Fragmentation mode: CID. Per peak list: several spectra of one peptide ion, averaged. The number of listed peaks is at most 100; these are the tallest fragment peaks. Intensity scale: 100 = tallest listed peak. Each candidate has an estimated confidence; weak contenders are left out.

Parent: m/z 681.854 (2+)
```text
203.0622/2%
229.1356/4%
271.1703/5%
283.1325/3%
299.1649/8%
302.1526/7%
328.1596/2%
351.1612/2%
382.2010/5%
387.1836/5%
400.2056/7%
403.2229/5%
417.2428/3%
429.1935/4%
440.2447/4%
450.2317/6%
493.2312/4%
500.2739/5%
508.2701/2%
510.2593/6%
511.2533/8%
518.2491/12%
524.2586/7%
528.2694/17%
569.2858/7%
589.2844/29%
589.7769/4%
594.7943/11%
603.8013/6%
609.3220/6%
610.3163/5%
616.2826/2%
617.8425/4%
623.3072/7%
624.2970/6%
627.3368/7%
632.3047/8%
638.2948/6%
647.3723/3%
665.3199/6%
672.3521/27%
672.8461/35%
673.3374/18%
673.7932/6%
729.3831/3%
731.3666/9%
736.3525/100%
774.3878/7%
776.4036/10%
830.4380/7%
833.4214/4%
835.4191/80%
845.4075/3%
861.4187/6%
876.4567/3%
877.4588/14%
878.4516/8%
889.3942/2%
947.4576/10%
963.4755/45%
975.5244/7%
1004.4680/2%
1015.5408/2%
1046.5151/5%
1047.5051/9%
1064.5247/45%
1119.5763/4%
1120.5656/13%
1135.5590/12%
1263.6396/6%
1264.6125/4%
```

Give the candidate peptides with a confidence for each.
VGAATQVFADEVR
Estimated probability: 99%
Runners-up: none

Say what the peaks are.
ion	m/z
a(4)	271.1703
b(4)	299.1649
b(5)-18	382.2010
y(3)	403.2229
a(6)	500.2739
b(6)-18	510.2593
y(4)	518.2491
b(6)	528.2694
y(5)	589.2844
y(11)-18^2+	594.7943
y(11)^2+	603.8013
b(7)-18	609.3220
b(7)-17	610.3163
y(12)-18^2+	623.3072
b(7)	627.3368
y(12)^2+	632.3047
p-18^2+	672.8461
p-17^2+	673.3374
y(6)	736.3525
y(7)	835.4191
y(8)	963.4755
y(9)-18	1046.5151
y(9)-17	1047.5051
y(9)	1064.5247
y(10)	1135.5590